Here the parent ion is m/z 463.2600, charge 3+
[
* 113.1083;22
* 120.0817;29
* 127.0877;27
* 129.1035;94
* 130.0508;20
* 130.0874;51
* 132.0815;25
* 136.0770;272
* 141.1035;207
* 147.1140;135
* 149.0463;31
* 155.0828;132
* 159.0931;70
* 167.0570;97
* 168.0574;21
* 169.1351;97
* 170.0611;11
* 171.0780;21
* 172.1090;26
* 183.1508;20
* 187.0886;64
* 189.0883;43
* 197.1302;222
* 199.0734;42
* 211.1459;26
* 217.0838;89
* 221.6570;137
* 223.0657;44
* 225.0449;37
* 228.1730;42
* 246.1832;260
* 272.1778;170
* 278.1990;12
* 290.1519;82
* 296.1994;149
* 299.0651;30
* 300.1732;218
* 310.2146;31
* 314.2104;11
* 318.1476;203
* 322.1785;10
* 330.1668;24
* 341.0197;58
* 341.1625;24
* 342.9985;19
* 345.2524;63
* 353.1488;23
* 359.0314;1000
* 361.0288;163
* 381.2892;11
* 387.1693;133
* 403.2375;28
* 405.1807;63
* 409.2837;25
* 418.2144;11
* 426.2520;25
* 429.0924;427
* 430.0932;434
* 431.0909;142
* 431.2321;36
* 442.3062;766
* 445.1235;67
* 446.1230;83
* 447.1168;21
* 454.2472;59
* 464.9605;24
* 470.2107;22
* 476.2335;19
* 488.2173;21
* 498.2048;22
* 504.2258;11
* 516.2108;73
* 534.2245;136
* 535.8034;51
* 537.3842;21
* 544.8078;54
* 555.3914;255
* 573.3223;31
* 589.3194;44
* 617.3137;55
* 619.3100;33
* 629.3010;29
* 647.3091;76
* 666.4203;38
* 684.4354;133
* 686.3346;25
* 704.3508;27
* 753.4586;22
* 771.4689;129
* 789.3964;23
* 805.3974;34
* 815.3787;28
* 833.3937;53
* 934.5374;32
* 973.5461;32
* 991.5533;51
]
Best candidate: IWPGYSELPVVK, probability 0.90
Modifications: none | Formula: C68H102N14O17 | Error: +2.5 ppm | Share of listed intensity explained: 48% | Bonds covered: 10 of 11 | Source protein: Cyclin-dependent kinase 11A (CDK11A, Q9UQ88) | Protein's organism: Homo sapiens
Explained peaks:
ion	m/z
y4	442.3062
Y immonium	136.0770
y2	246.1832
y5	555.3914
b2	300.1732
internal PGY	318.1476
a2	272.1778
internal PVV	296.1994
y4++	221.6570
internal PGYSE	534.2245
y1	147.1140
y6	684.4354
y7	771.4689
y1-H2O	129.1035
internal PGYSEL	647.3091
W immonium	159.0931
y3	345.2524
internal PGYS	405.1807
b4	454.2472
b5	617.3137
y10++	544.8078
b7	833.3937
y10-H2O++	535.8034
y1-NH3	130.0874
y9	991.5533
a5	589.3194
y2-H2O	228.1730
y6-H2O	666.4203
a7	805.3974
y8	934.5374
y9-H2O	973.5461
internal LPV	310.2146
b7-H2O	815.3787
b6	704.3508
a4	426.2520
b6-H2O	686.3346
internal LPVV	409.2837
internal WPG	341.1625
internal SEL	330.1668
y7-H2O	753.4586
y5++	278.1990
internal WPGY	504.2258

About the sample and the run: The sample was taken from Homo sapiens. The protease used was trypsin. The spectra were recorded with HCD fragmentation.